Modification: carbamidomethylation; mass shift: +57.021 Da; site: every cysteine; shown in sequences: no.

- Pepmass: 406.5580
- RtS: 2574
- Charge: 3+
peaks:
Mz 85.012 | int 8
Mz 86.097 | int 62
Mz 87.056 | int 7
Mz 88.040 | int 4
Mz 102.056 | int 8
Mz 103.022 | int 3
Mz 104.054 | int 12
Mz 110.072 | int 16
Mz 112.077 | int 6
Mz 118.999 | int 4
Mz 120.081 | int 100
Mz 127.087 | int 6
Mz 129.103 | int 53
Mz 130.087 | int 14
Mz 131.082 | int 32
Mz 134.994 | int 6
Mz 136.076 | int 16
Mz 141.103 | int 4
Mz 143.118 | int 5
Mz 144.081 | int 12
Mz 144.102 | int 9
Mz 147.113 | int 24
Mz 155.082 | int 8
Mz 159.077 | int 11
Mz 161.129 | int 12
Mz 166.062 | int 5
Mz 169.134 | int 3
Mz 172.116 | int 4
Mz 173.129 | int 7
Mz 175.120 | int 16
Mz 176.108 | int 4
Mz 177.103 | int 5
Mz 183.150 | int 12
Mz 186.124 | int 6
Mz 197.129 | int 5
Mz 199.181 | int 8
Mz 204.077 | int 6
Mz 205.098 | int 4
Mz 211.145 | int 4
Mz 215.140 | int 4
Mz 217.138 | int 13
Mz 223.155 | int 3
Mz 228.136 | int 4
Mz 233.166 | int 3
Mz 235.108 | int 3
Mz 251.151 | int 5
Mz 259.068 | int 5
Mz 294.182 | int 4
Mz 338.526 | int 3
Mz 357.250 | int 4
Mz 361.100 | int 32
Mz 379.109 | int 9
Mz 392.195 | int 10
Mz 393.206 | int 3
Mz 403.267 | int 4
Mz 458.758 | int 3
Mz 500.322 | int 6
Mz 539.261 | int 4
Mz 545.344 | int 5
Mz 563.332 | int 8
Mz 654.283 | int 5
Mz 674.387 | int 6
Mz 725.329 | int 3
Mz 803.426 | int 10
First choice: FGPIEEEIKR (prob. 0.99)
Modified residues: none | Calculated mass: 1216.6452 Da | Precursor mass error: +5.7 ppm | Share of listed intensity explained: 32% | Cleavages seen: 6 of 9 | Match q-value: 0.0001 | Neutral mass: 1216.652 Da
Peak assignments: imm L/I 86.097, imm E 102.056, imm F 120.081, y(1) 175.120, a(2) 177.103, b(2) 205.098, y(8)^3+ 338.526, y(7)^2+ 458.758, y(4) 545.344, y(5) 674.387, y(6) 803.426

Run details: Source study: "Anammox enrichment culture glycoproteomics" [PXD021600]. Organisms in this study: Candidatus Kuenenia stuttgartensis and Candidatus Brocadia sapporoensis. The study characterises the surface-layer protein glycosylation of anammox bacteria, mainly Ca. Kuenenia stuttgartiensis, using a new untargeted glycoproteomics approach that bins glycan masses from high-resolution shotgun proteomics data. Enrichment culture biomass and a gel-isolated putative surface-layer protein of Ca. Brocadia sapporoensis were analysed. Recorded for this sample: material: enrichment culture biomass. The digestion used trypsin. The measurements used Q Exactive as the mass spectrometer and HCD for fragmentation.